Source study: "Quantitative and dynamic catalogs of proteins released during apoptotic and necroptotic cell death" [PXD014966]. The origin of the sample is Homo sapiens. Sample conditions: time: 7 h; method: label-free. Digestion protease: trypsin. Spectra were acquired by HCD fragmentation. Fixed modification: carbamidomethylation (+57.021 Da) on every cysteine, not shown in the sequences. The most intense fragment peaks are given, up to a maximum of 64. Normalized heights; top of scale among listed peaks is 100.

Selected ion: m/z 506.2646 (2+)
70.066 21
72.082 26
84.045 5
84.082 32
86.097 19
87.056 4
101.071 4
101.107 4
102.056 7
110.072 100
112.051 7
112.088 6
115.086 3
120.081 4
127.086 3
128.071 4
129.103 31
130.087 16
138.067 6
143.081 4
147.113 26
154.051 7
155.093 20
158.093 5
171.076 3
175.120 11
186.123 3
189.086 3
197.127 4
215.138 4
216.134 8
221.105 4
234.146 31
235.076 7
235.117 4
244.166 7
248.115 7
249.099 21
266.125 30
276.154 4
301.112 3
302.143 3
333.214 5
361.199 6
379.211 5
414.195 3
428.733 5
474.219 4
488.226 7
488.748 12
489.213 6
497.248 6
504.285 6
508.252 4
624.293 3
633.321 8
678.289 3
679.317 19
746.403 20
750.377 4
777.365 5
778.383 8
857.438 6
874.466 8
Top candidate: HQIEGNVSK (0.99)
Modified residues: none | Calculated mass: 1010.5145 Da | Precursor mass error: +0.1 ppm | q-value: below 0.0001 | Organism: Homo sapiens | Precursor neutral mass: 1010.515 Da
Interpreted peaks: 110.072 [H immonium] | 84.082 [K-NH3 immonium] | 129.103 [y1-H2O] | 234.146 [y2] | 266.125 [b2] | 72.082 [V immonium] | 147.113 [y1] | 249.099 [b2-NH3] | 746.403 [y7] | 86.097 [L/I immonium] | 679.317 [b6] | 130.087 [y1-NH3] | 874.466 [y8] | 633.321 [y6] | 216.134 [y2-H2O] | 778.383 [b7] | 102.056 [E immonium] | 248.115 [b2-H2O] | 857.438 [y8-NH3] | 361.199 [b3-H2O] | 379.211 [b3] | 84.045 [E-H2O immonium] | 428.733 [y8-H2O(2+)] | 333.214 [y3] | 87.056 [N immonium] | 508.252 [b4] | 101.071 [Q immonium] | 101.107 [K immonium]